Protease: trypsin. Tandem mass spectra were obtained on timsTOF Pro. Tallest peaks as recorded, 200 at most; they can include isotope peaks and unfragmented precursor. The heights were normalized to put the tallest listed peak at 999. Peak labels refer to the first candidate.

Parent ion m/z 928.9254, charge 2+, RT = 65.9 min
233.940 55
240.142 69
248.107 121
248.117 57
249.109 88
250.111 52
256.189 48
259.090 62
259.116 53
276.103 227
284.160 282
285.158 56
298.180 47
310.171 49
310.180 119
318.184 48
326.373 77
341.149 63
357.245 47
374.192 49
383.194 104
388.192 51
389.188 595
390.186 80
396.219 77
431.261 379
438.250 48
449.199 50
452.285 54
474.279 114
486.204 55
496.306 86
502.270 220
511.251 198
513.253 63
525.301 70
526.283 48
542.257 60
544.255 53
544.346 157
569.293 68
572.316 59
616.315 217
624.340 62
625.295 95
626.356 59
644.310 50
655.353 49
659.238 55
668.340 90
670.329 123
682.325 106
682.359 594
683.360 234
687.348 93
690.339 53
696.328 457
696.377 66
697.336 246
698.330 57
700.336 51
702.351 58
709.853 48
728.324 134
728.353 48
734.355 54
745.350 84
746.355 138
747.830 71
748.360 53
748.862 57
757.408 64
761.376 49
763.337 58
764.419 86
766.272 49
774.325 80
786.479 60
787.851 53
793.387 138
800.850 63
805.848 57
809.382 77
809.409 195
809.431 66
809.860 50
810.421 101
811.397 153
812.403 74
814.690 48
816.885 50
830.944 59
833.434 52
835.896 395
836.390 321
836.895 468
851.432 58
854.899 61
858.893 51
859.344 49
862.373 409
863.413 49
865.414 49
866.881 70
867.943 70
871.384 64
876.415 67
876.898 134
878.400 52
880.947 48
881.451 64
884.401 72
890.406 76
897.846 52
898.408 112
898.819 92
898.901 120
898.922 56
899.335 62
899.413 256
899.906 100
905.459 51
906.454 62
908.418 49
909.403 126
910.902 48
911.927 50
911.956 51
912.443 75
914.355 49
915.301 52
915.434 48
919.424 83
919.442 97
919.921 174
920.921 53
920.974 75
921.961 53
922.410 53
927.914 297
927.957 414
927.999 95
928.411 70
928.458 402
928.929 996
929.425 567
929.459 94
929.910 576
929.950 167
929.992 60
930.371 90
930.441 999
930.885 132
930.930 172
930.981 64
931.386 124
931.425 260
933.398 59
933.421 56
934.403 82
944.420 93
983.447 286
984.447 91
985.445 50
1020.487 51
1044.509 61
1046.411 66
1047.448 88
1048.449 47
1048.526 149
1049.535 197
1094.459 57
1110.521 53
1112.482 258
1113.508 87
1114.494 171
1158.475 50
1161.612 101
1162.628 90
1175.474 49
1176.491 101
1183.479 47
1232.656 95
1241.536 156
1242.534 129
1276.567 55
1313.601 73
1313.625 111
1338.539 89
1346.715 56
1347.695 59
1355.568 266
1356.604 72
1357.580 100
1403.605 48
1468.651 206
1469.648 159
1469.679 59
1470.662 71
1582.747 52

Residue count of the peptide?
The peptide is 15 residues long.

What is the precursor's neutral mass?
The value is 1855.836 Da, the product of (m/z − 1.00728) and 2.

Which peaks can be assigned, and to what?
{"310.180": "y_2", "682.359": "y_5", "811.397": "y_6", "983.447": "y_8", "1112.482": "y_9", "1241.536": "y_10", "1355.568": "y_11", "1468.651": "y_12", "878.400": "y_14(2+)", "276.103": "b_2", "389.188": "b_3", "502.270": "b_4", "616.315": "b_5", "745.350": "b_6", "931.425": "b_8", "1175.474": "b_10", "793.387": "y_6-H2O", "908.418": "y_7-H2O", "909.403": "y_7-NH3", "1338.539": "y_11-NH3", "728.324": "b_6-NH3", "1158.475": "b_10-NH3", "248.107": "a_2", "474.279": "a_4", "919.921": "precursor-H2O(2+)", "928.929": "precursor(2+)", "683.360": "y_5 13C", "812.403": "y_6 13C", "929.425": "precursor(2+) 13C", "984.447": "y_8 13C", "985.445": "y_8 13C2", "1242.534": "y_10 13C", "1469.648": "y_12 13C", "1470.662": "y_12 13C2"}

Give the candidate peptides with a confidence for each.
TC(pam)LLNET(fo)GDEPFQYK
Confidence in the match: 0.90

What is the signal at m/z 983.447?
Ion y_8 is the peak at m/z 983.447: the last 8 residues (GDEPFQYK), charge 1+.

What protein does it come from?
Glutamine synthetase (GLUL, P15104), residues 358 to 372.

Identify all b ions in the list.
b2, b3, b4, b5, b6, b8 and b10.